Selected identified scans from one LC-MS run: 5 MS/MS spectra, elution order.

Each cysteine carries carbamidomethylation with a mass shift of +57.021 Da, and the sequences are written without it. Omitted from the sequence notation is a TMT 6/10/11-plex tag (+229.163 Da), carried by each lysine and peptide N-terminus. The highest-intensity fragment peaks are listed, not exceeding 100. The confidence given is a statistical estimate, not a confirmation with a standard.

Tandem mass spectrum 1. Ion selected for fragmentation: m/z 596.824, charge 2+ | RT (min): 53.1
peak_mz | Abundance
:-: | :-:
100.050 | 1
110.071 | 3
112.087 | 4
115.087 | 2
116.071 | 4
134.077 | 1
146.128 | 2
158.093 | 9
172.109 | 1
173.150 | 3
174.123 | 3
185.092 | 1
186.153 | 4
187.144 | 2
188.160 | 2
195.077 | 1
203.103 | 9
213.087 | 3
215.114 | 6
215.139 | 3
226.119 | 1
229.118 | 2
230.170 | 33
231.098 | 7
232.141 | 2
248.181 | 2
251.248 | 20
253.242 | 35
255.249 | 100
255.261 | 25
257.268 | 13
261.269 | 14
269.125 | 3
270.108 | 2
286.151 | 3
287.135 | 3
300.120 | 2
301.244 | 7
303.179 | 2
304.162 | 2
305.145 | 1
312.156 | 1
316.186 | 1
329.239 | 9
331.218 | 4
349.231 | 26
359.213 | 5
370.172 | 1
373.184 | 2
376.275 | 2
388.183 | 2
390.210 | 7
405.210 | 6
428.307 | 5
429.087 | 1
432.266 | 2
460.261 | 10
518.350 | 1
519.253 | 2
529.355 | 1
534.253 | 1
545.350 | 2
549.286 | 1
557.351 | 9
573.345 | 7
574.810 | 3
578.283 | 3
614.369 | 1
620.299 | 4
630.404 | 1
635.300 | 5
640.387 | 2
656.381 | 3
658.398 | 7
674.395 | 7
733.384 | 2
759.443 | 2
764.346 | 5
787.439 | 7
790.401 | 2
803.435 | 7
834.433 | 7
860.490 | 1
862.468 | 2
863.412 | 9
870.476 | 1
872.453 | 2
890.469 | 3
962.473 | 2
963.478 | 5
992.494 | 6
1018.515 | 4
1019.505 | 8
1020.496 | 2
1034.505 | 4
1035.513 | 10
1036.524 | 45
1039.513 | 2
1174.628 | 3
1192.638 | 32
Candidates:
  ETITESAGR (confidence 99%)
Annotation:
m/z 232.141: y2
m/z 303.179: y3
m/z 390.210: y4
m/z 519.253: y5
m/z 620.299: y6
m/z 733.384: y7
m/z 834.433: y8
m/z 359.213: b1
m/z 460.261: b2
m/z 573.345: b3
m/z 674.395: b4
m/z 803.435: b5
m/z 890.469: b6
m/z 158.093: y1-NH3
m/z 215.114: y2-NH3
m/z 286.151: y3-NH3
m/z 373.184: y4-NH3
m/z 656.381: b4-H2O
m/z 872.453: b6-H2O
m/z 331.218: a1
m/z 432.266: a2
m/z 545.350: a3
m/z 862.468: a6
m/z 1192.638: parent
m/z 112.087: imm(R-NH3)
m/z 230.170: cleaved tag

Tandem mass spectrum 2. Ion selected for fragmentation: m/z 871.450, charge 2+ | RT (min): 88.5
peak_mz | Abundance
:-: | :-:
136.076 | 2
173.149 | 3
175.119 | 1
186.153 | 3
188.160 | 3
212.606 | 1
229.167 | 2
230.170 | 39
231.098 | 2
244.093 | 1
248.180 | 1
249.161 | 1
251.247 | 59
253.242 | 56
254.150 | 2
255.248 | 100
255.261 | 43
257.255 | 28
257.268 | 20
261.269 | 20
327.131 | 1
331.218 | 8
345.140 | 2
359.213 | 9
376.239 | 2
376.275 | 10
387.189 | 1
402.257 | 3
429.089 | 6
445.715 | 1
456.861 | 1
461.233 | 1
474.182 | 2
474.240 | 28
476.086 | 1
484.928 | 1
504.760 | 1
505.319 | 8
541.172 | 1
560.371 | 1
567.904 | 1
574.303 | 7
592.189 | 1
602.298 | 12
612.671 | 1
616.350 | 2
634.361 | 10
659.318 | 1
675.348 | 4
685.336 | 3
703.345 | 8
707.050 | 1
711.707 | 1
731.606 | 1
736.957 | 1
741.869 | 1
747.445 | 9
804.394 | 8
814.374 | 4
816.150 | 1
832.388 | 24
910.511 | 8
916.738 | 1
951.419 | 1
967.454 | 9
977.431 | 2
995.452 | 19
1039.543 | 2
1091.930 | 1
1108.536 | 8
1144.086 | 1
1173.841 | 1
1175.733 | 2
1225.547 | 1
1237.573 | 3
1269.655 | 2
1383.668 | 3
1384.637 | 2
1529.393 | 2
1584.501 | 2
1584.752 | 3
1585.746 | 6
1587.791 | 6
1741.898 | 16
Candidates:
  EDQTEYIEEK (confidence 99%)
Annotation:
m/z 376.275: y1
m/z 505.319: y2
m/z 634.361: y3
m/z 747.445: y4
m/z 910.511: y5
m/z 1039.543: y6
m/z 359.213: b1
m/z 474.240: b2
m/z 602.298: b3
m/z 703.345: b4
m/z 832.388: b5
m/z 995.452: b6
m/z 1108.536: b7
m/z 1237.573: b8
m/z 616.350: y3-H2O
m/z 685.336: b4-H2O
m/z 814.374: b5-H2O
m/z 331.218: a1
m/z 574.303: a3
m/z 675.348: a4
m/z 804.394: a5
m/z 967.454: a6
m/z 1741.898: parent
m/z 327.131: DQT-H2O internal
m/z 345.140: DQT internal
m/z 474.182: DQTE internal
m/z 136.076: imm(Y)
m/z 230.170: cleaved tag

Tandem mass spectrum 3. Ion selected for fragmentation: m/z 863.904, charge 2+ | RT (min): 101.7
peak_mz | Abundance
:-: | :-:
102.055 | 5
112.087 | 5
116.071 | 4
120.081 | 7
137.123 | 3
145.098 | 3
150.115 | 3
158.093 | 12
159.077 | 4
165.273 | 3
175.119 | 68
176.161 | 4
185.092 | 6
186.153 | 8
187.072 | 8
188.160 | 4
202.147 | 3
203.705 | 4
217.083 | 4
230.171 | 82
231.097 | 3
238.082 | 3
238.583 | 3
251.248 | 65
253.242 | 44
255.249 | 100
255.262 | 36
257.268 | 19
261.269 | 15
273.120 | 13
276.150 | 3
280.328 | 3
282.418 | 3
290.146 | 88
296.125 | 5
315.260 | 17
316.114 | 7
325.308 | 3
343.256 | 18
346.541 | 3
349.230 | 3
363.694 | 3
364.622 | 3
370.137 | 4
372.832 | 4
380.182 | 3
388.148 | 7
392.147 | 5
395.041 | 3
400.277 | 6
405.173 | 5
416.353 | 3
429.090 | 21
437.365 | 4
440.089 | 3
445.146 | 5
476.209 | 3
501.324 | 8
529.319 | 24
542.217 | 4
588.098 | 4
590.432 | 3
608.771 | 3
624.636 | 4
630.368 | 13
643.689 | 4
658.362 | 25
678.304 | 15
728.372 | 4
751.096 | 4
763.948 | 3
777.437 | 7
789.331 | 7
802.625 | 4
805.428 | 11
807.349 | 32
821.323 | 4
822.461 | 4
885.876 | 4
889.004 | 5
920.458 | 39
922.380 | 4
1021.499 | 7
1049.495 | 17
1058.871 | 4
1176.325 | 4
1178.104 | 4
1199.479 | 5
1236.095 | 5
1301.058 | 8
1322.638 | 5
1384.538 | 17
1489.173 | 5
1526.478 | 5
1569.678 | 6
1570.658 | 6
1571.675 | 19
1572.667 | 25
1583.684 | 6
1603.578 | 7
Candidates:
  LGEEFDETTADDR (confidence 99%)
Annotation:
m/z 175.119: y1
m/z 290.146: y2
m/z 405.173: y3
m/z 476.209: y4
m/z 678.304: y6
m/z 807.349: y7
m/z 922.380: y8
m/z 1384.538: y12
m/z 343.256: b1
m/z 400.277: b2
m/z 529.319: b3
m/z 658.362: b4
m/z 805.428: b5
m/z 920.458: b6
m/z 1049.495: b7
m/z 1322.638: b10
m/z 158.093: y1-NH3
m/z 273.120: y2-NH3
m/z 388.148: y3-NH3
m/z 789.331: y7-H2O
m/z 315.260: a1
m/z 501.324: a3
m/z 630.368: a4
m/z 777.437: a5
m/z 1021.499: a7
m/z 316.114: GEE internal
m/z 392.147: EFD internal
m/z 102.055: imm(E)
m/z 112.087: imm(R-NH3)
m/z 120.081: imm(F)
m/z 230.171: cleaved tag

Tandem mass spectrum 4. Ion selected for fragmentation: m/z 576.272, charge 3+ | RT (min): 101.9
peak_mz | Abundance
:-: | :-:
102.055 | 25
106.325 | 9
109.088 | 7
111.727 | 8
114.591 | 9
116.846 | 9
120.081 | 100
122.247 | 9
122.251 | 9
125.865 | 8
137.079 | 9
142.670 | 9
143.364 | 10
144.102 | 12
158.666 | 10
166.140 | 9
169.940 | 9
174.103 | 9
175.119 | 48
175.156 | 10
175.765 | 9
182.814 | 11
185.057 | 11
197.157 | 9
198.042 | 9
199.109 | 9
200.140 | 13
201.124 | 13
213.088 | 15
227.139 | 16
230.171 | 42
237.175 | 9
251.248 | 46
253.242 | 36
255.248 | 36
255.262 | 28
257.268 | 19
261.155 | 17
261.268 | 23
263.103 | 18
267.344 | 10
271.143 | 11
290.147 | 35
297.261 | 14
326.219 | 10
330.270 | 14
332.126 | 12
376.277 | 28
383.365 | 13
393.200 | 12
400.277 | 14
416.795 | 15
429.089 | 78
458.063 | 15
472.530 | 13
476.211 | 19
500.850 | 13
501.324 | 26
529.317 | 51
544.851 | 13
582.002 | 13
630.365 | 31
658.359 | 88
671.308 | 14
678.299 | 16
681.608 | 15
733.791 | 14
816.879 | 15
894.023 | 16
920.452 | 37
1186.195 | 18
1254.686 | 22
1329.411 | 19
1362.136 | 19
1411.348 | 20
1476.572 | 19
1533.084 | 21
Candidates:
  LGEEFDETTADDR (confidence 99%)
Annotation:
m/z 175.119: y1
m/z 290.147: y2
m/z 476.211: y4
m/z 678.299: y6
m/z 400.277: b2
m/z 529.317: b3
m/z 658.359: b4
m/z 920.452: b6
m/z 501.324: a3
m/z 630.365: a4
m/z 102.055: imm(E)
m/z 120.081: imm(F)
m/z 230.171: cleaved tag

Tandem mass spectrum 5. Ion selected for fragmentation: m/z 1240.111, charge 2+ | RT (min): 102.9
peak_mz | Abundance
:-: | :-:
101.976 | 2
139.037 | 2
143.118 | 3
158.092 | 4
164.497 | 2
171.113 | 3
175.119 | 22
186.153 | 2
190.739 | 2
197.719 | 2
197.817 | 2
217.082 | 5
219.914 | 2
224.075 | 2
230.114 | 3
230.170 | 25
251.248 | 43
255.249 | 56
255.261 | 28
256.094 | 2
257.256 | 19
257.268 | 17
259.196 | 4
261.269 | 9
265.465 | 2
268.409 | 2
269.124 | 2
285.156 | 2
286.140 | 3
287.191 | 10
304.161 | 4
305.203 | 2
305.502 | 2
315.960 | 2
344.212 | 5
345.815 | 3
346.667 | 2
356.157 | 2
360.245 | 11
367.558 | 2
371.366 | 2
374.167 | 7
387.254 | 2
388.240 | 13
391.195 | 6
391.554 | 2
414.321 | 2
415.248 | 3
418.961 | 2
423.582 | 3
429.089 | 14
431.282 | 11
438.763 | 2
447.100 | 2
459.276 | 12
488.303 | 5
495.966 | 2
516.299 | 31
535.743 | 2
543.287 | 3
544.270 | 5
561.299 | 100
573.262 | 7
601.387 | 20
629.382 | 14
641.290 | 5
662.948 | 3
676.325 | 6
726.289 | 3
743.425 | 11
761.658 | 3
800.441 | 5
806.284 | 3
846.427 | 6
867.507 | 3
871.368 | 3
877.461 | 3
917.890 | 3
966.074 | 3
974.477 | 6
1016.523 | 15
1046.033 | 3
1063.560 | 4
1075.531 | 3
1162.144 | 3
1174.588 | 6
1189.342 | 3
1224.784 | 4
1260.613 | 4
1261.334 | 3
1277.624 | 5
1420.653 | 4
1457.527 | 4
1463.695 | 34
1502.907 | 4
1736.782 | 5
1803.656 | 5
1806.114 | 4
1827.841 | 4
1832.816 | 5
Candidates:
  GTAGLNGTDGETTTQGLDGLSER (confidence 99%)
Annotation:
m/z 175.119: y1
m/z 304.161: y2
m/z 391.195: y3
m/z 561.299: y5
m/z 676.325: y6
m/z 846.427: y8
m/z 1075.531: y10
m/z 1277.624: y12
m/z 1463.695: y14
m/z 1736.782: y17
m/z 287.191: b1
m/z 388.240: b2
m/z 459.276: b3
m/z 516.299: b4
m/z 629.382: b5
m/z 743.425: b6
m/z 800.441: b7
m/z 1016.523: b9
m/z 158.092: y1-NH3
m/z 374.167: y3-NH3
m/z 543.287: y5-H2O
m/z 544.270: y5-NH3
m/z 1260.613: y12-NH3
m/z 1832.816: y18-H2O
m/z 259.196: a1
m/z 360.245: a2
m/z 431.282: a3
m/z 488.303: a4
m/z 601.387: a5
m/z 143.118: GL-CO internal
m/z 171.113: GL internal
m/z 217.082: TD internal
m/z 230.114: TQ internal
m/z 285.156: GLN internal
m/z 286.140: GLD internal
m/z 230.170: cleaved tag

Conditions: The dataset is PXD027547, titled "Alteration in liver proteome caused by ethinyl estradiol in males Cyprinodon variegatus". The origin of the sample is Cyprinodon variegatus. The sample: run type: fraction series; material: liver; sex: male; TMT mix: 5 ethinyl estradiol 100 ng/L pools and 5 solvent control (DMSO) pools; time: 7 days exposure. The proteins underwent trypsin digestion. Spectra from LTQ Orbitrap Elite.